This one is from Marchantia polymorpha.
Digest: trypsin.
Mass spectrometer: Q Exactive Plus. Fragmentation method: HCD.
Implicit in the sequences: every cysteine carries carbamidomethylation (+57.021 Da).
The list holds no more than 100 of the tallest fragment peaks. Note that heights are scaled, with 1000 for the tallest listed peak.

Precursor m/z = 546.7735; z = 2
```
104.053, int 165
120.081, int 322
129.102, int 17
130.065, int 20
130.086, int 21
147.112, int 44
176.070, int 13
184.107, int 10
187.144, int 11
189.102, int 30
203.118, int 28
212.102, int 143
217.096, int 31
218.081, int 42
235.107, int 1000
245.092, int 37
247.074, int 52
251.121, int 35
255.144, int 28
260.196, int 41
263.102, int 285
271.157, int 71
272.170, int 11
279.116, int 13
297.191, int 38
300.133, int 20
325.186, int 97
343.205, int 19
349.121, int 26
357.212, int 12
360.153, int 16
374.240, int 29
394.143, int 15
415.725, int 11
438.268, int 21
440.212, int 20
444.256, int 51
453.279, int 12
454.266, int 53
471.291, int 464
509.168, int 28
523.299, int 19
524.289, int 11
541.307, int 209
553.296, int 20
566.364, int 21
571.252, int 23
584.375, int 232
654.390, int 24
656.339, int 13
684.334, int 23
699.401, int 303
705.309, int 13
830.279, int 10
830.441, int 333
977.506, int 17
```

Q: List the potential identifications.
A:
  N[Deamidated]FMDLPNIK	99%

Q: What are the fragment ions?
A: M immonium (104.05), F immonium (120.08), y1-18 (129.10), y1-17 (130.09), y1 (147.11), internal PN-28 (184.11), internal PN (212.10), a2 (235.11), b2-18 (245.09), internal MD (247.07), internal FM-28 (251.12), y2 (260.20), b2 (263.10), internal FM (279.12), internal LPN (325.19), y3-17 (357.21), y3 (374.24), b3 (394.14), y7(2+) (415.73), internal LPNI (438.27), internal DLPN (440.21), y4-18 (453.28), y4-17 (454.27), y4 (471.29), b4 (509.17), y5 (584.38), y6 (699.40), y7 (830.44), y8 (977.51)

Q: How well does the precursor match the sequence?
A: Calculated m/z 546.7733 implies an error of +0.3 ppm.

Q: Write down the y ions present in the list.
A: y1, y2, y3, y4, y5, y6, y7 and y8.

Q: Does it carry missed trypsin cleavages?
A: None.